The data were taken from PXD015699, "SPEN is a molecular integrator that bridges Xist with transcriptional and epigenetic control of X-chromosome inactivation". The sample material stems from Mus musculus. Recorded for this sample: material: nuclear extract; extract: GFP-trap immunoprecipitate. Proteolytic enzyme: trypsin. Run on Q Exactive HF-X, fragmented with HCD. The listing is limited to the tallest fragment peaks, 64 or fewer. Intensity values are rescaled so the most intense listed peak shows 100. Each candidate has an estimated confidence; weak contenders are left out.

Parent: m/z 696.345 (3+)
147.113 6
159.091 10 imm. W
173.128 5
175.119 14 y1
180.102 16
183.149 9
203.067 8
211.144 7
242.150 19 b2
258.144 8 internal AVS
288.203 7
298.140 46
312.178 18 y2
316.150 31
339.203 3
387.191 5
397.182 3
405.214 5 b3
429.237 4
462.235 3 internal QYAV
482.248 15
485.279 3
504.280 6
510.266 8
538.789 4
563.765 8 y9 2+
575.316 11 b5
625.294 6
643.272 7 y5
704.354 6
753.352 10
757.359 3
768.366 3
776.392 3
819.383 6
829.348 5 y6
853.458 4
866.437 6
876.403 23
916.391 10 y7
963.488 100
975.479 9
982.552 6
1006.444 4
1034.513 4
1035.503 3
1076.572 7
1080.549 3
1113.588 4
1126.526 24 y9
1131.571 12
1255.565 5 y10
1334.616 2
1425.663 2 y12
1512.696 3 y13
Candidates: {"LQYAVSGLEPLSWSEDHR": "high"}
Formula: C93H139N25O30
Theoretical neutral mass: 2086.0120 Da
Bond coverage: 11 of 17
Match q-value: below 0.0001
Measured neutral mass: 2086.013 Da
Order not fixed by the main ion series: L1-Q2, A4-V5, G7-L8, P10-L11, S14-D16
Apparently also in the isolation window: VGNIEIKDLMVGDEASELR (3+, m/z 696.69): y2 288.203, y6 704.354, y7 819.383, y8 876.403, b9 982.552, b10 1113.588, y12 1334.616